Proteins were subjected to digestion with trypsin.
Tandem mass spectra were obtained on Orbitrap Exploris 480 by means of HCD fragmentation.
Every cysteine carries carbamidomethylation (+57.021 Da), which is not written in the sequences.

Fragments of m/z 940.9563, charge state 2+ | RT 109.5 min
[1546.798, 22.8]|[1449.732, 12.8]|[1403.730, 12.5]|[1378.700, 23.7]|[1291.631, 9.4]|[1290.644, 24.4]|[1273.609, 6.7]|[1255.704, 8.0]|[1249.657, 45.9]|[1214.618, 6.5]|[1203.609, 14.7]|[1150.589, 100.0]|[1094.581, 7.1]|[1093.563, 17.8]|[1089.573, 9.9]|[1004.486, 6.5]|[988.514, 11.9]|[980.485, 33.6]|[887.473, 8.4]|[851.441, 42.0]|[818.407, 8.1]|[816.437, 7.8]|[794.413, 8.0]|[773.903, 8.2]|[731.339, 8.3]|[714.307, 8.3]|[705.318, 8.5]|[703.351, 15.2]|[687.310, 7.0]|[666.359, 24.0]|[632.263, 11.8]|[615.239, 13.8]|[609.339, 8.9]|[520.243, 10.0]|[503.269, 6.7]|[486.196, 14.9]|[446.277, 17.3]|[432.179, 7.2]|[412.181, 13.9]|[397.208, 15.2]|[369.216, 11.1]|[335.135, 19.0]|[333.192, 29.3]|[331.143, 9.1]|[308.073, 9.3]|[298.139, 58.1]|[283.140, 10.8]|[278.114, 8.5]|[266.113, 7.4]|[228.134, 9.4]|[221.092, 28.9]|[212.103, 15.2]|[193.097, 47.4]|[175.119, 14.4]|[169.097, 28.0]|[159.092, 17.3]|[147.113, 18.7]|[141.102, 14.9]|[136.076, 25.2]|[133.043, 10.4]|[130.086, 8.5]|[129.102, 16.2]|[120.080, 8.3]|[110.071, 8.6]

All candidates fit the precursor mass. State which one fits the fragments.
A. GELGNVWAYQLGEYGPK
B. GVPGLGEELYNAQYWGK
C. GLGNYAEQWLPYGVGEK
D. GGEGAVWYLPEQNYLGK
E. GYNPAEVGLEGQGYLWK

Candidate E. Count the b and y ions that match: 1 for A, 1 for B, 3 for C, 2 for D and 19 for E.

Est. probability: 0.90
Matched peaks: 1150.589 -> y10, 298.139 -> int(PAE), 193.097 -> a2, 1249.657 -> y11, 851.441 -> y7, 980.485 -> y8, 333.192 -> y2, 221.092 -> b2, 169.097 -> int(PA), 136.076 -> imm. Y, 666.359 -> y5, 1378.700 -> y12, 1546.798 -> y14, 335.135 -> b3, 147.113 -> y1, 1093.563 -> y9, 446.277 -> y3, 159.092 -> imm. W, 129.102 -> y1-H2O, 397.208 -> int(PAEV), 212.103 -> int(NP), 486.196 -> b5-NH3, 141.102 -> int(PA-CO), 412.181 -> int(NPAE), 615.239 -> b6-NH3, 1449.732 -> y13, 632.263 -> b6, 283.140 -> int(NPA), 609.339 -> y4, 278.114 -> int(YN), 130.086 -> y1-NH3, 714.307 -> b7-NH3, 731.339 -> b7, 773.903 -> y14++, 794.413 -> y6
Further peaks fit a co-eluting peptide: AVCM[Oxidation]LSNTTAIAEAWAR (2+), giving 175.119 -> y1, 331.143 -> b3, 503.269 -> y4, 703.351 -> y6, 816.437 -> y7, 887.473 -> y8, 988.514 -> y9, 1089.573 -> y10, 1203.609 -> y11, 1290.644 -> y12, 1403.730 -> y13